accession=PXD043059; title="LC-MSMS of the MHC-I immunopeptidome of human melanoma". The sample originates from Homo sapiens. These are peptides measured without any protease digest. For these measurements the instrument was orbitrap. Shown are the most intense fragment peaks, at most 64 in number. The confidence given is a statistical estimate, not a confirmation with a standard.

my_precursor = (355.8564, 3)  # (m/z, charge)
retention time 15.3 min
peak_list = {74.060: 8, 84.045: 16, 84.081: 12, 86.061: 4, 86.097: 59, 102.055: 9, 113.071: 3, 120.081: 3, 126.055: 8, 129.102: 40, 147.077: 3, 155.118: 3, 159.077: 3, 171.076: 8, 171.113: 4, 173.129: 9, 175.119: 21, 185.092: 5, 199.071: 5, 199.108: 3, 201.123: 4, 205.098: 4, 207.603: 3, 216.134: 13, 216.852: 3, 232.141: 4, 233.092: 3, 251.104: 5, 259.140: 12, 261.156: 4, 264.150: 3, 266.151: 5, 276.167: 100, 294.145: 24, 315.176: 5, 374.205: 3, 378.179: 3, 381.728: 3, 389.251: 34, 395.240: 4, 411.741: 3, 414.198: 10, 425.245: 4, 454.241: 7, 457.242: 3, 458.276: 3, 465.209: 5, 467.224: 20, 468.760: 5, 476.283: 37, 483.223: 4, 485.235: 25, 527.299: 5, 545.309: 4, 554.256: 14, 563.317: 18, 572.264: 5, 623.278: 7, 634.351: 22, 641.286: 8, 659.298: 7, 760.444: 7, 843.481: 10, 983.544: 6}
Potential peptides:
- ESSKASSITR	almost certain
Modifications: none; Intensity explained: 65%; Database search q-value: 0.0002; Taxon: Homo sapiens; Neutral mass: 1064.547 Da; Order not fixed by the main ion series: none
What each peak is: imm T = 74.060, imm E-H2O = 84.045, imm K-NH3 = 84.081, imm L/I = 86.097, a1+ = 102.055, int. AS = 159.077, int. SI-CO = 173.129, y1+ = 175.119, b2-H2O+ = 199.071, int. SI = 201.123, b4-H2O++ = 207.603, int. SK = 216.134, y2-NH3+ = 259.140, y2+ = 276.167, int. SSKA = 374.205, y7++ = 381.728, y3+ = 389.251, b4-H2O+ = 414.198, y8++ = 425.245, y4-H2O+ = 458.276, y9++ = 468.760, y4+ = 476.283, b5-H2O+ = 485.235, y5-H2O+ = 545.309, y5+ = 563.317, b6-H2O+ = 572.264, y6+ = 634.351, b7-H2O+ = 659.298